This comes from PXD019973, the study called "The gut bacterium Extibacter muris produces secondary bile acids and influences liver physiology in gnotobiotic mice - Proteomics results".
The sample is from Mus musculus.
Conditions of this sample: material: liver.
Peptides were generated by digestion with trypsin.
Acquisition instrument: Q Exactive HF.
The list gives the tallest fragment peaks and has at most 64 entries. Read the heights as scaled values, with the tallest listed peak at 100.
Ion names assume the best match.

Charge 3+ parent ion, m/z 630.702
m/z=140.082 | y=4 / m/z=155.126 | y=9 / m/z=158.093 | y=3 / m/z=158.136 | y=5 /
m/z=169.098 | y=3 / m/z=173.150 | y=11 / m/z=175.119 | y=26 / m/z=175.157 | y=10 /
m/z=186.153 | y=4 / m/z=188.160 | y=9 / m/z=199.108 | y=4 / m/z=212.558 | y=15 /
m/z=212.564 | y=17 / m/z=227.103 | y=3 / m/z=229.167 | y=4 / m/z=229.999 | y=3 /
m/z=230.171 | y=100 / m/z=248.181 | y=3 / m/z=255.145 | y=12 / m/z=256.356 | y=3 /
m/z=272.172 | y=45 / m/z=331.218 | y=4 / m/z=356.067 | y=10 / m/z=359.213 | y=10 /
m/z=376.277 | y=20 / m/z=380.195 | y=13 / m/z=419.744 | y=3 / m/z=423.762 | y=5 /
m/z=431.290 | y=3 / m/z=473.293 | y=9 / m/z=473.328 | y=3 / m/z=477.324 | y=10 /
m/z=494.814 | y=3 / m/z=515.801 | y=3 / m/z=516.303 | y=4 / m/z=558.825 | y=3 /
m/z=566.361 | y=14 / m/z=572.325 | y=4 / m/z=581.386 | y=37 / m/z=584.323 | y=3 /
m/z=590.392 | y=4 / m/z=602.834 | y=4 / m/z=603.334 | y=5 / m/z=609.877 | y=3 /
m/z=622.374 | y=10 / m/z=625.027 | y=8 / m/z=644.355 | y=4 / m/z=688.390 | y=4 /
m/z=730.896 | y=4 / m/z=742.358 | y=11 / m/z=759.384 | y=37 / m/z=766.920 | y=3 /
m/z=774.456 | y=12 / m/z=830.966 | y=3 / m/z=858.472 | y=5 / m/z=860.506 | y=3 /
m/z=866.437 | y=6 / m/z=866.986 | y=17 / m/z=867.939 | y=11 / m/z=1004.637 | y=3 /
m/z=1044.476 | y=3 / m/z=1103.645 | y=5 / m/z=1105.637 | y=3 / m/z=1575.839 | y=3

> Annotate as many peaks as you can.
y1 = 376.277, y2 = 477.324, y5 = 774.456, y6^2 = 566.361, y8^2 = 688.390, b1 = 359.213, b3 = 644.355, b4 = 759.384, b4^2 = 380.195, b5^2 = 558.825, b4-NH3 = 742.358, a1 = 331.218, p-NH3^3 = 625.027, cleaved tag = 230.171

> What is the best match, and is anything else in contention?
  [+229.1629]-EREDK[+229.1629]PAETK[+229.1629]: 0.99

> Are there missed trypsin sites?
Number missed: 1, directly after R2.

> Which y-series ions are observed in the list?
y1, y2, y5, y6 and y8.